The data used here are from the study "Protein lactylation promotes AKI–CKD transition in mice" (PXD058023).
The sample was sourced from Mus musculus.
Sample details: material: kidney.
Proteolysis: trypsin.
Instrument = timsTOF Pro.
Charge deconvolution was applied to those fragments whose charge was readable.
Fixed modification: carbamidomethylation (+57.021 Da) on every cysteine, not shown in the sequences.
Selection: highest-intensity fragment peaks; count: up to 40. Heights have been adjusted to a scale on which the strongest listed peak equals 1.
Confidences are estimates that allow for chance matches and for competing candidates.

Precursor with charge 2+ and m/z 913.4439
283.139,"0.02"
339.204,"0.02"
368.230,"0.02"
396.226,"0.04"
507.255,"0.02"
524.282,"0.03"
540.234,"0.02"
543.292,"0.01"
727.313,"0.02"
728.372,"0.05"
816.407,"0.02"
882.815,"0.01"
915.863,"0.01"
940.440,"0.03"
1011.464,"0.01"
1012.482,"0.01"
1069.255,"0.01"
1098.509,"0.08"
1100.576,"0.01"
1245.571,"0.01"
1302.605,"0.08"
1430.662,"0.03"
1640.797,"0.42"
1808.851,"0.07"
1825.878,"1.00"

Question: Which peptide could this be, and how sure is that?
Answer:
#1 ANPIQGFSAK(hib)WDYDK	0.90

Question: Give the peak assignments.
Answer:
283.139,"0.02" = b(3)
339.204,"0.02" = internal-PIQ
368.230,"0.02" = a(4)
396.226,"0.04" = b(4)
507.255,"0.02" = b(5)-NH3
524.282,"0.03" = b(5)
540.234,"0.02" = y(4)
543.292,"0.01" = internal-PIQGF
727.313,"0.02" = unknown
728.372,"0.05" = b(7)
816.407,"0.02" = unknown
882.815,"0.01" = unknown
915.863,"0.01" = unknown
940.440,"0.03" = y(6)
1011.464,"0.01" = y(7)
1012.482,"0.01" = unknown
1069.255,"0.01" = unknown
1098.509,"0.08" = y(8)
1100.576,"0.01" = b(10)
1245.571,"0.01" = y(9)
1302.605,"0.08" = y(10)
1430.662,"0.03" = y(11)
1640.797,"0.42" = y(13)
1808.851,"0.07" = unknown
1825.878,"1.00" = prec

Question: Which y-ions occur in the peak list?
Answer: y4, y6, y7, y8, y9, y10, y11 and y13.

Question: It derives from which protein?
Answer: Cytochrome c oxidase subunit 4 isoform 1, mitochondrial (Cox4i1, P19783), residues 150 to 164.

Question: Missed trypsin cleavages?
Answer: It has none.